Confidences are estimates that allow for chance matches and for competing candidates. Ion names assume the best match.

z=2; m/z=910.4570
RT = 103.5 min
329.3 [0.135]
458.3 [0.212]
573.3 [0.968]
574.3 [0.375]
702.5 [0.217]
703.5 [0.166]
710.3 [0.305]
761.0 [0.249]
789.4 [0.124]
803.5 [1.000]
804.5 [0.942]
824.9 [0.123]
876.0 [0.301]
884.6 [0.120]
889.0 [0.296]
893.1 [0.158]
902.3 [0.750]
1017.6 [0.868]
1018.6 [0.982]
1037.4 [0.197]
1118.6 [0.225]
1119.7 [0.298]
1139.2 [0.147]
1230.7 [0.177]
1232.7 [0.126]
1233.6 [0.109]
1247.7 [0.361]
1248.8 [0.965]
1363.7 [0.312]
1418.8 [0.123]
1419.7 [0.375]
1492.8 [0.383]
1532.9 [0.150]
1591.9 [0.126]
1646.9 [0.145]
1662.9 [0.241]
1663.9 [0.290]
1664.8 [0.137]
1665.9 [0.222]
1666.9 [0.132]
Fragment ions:
* 803.5 = y6
* 1118.6 = y9
* 1247.7 = y10
* 329.3 = b1
* 458.3 = b2
* 573.3 = b3
* 702.5 = b4
* 789.4 = b5
* 1017.6 = b7
* 1232.7 = b9
* 1418.8 = b10
* 1230.7 = y10-NH3
* 884.6 = b6-H2O
* 574.3 = b3 iso1
* 1233.6 = b9 iso1
ID: [+229.1629]-VEDESLDNTWLNR
Confidence: 99%
Next best: none close
Modifications: a TMT 6/10/11-plex tag on the N-terminus
Formula: C75[13C]4H123N20[15N]O28
Theoretical neutral mass: 1818.8951 Da
Matched intensity: 38%
Bonds covered: 8 of 12
Organism: Homo sapiens
Observed mass: 1818.899 Da
Stretches of unproven order: L6-D7, N8-T9, L11-R13

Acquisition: Sample: Homo sapiens. Sample details: run type: fraction series; strain: Jurkat; material: cells; health: T-cell acute lymphoblastic leukemia cell line; time: 4 hours; tmt channels: vehicle (DMSO) x3, ALV1 1 µM, ALV2 1 µM; fraction: 18. The enzyme used for digestion was trypsin. Acquisition details: instrument Orbitrap Fusion Lumos, fragmentation CID. Low-resolution MS/MS; allow 0.5 m/z on fragment masses.